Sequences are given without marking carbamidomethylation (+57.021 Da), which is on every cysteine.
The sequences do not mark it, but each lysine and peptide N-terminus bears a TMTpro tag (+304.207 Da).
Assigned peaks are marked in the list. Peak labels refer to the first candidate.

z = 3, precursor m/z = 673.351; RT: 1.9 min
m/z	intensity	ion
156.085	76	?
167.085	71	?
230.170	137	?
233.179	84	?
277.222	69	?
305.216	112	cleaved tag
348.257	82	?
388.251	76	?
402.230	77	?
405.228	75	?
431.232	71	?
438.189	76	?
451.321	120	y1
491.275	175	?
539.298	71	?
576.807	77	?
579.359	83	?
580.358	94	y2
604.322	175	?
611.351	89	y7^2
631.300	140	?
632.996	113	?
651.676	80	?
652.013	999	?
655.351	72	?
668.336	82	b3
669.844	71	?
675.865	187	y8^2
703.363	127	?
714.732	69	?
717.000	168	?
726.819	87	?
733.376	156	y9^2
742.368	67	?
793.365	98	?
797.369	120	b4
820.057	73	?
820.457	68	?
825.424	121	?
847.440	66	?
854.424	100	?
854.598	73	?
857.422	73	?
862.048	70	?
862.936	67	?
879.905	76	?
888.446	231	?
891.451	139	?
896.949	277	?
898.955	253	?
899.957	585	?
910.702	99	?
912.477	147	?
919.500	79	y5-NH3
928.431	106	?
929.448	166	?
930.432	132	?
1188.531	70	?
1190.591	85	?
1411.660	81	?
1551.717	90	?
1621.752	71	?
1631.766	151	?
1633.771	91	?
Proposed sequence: M[Oxidation]TDEERNELEK (confidence 0.90)
Matched intensity: 13% | Backbone bonds with an ion: 5 of 10 | Source protein: Dystonin (DST, Q03001) | Protein positions: 1506-1516

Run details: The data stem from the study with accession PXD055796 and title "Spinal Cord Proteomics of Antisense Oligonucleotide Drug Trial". Sample from Homo sapiens. Conditions of this sample: run type: fraction series; material: spinal cord tissue; extract: high-pH reversed-phase peptide fraction; fraction: 43. The protease used was trypsin. Setup: Orbitrap Astral, HCD.